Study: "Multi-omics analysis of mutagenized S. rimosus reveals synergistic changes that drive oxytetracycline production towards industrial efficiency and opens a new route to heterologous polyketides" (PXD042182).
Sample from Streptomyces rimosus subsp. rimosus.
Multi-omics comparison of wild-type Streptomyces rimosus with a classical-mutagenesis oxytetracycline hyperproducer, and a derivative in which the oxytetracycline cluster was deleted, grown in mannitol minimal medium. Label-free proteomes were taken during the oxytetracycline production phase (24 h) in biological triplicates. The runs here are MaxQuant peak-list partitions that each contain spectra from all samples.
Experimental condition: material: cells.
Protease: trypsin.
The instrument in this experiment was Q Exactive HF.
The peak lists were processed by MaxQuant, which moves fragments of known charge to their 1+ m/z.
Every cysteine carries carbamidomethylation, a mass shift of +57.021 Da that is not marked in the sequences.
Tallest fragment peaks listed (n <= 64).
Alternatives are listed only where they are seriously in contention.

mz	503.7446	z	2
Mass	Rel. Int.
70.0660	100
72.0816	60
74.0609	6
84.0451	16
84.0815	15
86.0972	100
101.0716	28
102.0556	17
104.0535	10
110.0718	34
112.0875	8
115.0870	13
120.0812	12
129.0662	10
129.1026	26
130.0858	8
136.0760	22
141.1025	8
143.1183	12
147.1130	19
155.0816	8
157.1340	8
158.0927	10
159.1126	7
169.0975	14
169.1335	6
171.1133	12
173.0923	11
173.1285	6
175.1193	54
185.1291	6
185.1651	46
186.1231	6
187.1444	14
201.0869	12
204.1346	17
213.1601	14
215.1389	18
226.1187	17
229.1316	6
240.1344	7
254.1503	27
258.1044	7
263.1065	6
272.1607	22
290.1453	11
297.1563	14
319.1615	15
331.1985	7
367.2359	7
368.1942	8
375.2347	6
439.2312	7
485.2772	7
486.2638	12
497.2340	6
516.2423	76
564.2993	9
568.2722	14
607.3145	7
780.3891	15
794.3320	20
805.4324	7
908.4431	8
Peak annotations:
- imm(P), 70.07
- imm(V), 72.08
- imm(E-H2O), 84.05
- imm(L/I), 86.10
- imm(E), 102.06
- imm(R-NH3), 112.09
- imm(Y), 136.08
- y1-NH3, 158.09
- y1, 175.12
- a2, 185.17
- b2, 213.16
- y2, 290.15
- y4, 516.24
- y6, 794.33
Sequence: VLYDPEDR
Estimated confidence: 95%
Next best: none in contention
Modified residues: none | Monoisotopic mass: 1005.4767 Da | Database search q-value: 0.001 | Protein: 10 kDa chaperonin (groS2, A0ABY3Z744) | Taxon: Streptomyces rimosus | Measured neutral mass: 1005.475 Da | Residues whose order the peaks leave open: V1-L2, Y3-D4, P5-E6